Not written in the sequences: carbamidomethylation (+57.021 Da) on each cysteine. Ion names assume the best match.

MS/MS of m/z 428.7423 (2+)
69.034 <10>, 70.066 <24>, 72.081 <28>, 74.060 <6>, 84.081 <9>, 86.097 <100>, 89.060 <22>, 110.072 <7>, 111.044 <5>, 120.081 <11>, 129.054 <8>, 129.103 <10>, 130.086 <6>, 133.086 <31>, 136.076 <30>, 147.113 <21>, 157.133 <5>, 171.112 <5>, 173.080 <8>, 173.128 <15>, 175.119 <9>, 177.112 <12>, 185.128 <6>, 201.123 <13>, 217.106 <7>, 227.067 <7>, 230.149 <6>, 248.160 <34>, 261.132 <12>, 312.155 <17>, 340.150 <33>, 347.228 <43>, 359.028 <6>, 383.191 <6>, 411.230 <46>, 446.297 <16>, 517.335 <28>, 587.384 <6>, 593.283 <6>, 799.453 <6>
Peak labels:
ion	m/z
imm(V)	72.081
imm(T)	74.060
imm(K-NH3)	84.081
imm(L/I)	86.097
y1-H2O	129.103
y1-NH3	130.086
y1	147.113
internal IA-CO	157.133
internal AV	171.112
internal VT-CO	173.128
internal IA	185.128
internal VT	201.123
b2	227.067
y2-H2O	230.149
y2	248.160
a3	312.155
b3	340.150
y3	347.228
y4	446.297
y5	517.335
Sequence: [-17.0265]-QDIAVVTK
P(correct): 99%
Modifications: cyclisation to pyroglutamate on the N-terminus
Formula: C38H65N9O13
Precursor error: -0.2 ppm
Intensity explained: 60%
Bond coverage: 6 of 7

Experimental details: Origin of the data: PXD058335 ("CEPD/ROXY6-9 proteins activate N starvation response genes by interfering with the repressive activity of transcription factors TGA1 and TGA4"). Source species: Arabidopsis thaliana. Digestion: trypsin. Instrument = Q Exactive HF. Where isotope peaks gave a fragment's charge, it was converted to its singly charged m/z.